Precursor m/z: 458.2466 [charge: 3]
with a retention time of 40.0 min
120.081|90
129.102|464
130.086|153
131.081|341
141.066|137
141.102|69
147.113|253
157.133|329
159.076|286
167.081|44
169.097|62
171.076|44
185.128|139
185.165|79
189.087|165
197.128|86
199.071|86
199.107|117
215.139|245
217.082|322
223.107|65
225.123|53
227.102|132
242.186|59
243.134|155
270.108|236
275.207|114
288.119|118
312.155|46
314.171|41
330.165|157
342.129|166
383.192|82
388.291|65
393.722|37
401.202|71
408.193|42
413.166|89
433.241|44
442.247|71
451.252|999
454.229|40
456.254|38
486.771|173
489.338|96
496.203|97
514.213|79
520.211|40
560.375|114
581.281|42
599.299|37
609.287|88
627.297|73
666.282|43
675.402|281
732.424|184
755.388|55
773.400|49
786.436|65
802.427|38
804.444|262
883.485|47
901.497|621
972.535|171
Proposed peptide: ASELAPEDATLKK
How sure: 99%
Modifications: none | Calculated mass: 1371.7246 Da | Precursor error: -4.8 ppm | Matched intensity: 88% | Bond coverage: 11 of 12 | Source protein: Metallo-beta-lactamase domain-containing protein (AXG93_3960s1260, A0A176VJW4) | Organism: Marchantia polymorpha | Observed mass: 1371.718 Da | Order taken from the database: A1-S2
Fragment ions: 451.252 -> y8^2, 901.497 -> y8, 129.102 -> y1-H2O, 131.081 -> a2, 157.133 -> int LA-CO, 217.082 -> int SE, 159.076 -> b2, 675.402 -> y6, 804.444 -> y7, 147.113 -> y1, 215.139 -> int TL, 270.108 -> b3-H2O, 486.771 -> y9^2, 972.535 -> y9, 342.129 -> int PED, 189.087 -> int SE-CO, 330.165 -> int SEL, 243.134 -> int EL, 130.086 -> y1-NH3, 185.128 -> int LA, 141.066 -> b2-H2O, 227.102 -> int PE, 288.119 -> b3, 199.107 -> int PE-CO, 275.207 -> y2, 560.375 -> y5, 489.338 -> y4, 413.166 -> int APED, 197.128 -> int TL-H2O, 199.071 -> int SE-H2O, 383.192 -> b4-H2O, 514.213 -> int PEDAT, 627.297 -> int PEDATL, 442.247 -> y8-H2O^2, 401.202 -> b4, 141.102 -> int AP-CO, 388.291 -> y3, 786.436 -> y7-H2O, 169.097 -> int AP, 242.186 -> int LK, 225.123 -> int EL-H2O, 883.485 -> y8-H2O, 312.155 -> int SEL-H2O, 314.171 -> int ELA, 454.229 -> b5-H2O, 393.722 -> y7-H2O^2

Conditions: The sample under study is from Marchantia polymorpha. Digestion: trypsin. Note that the data were acquired on Orbitrap Exploris 480 with HCD fragmentation.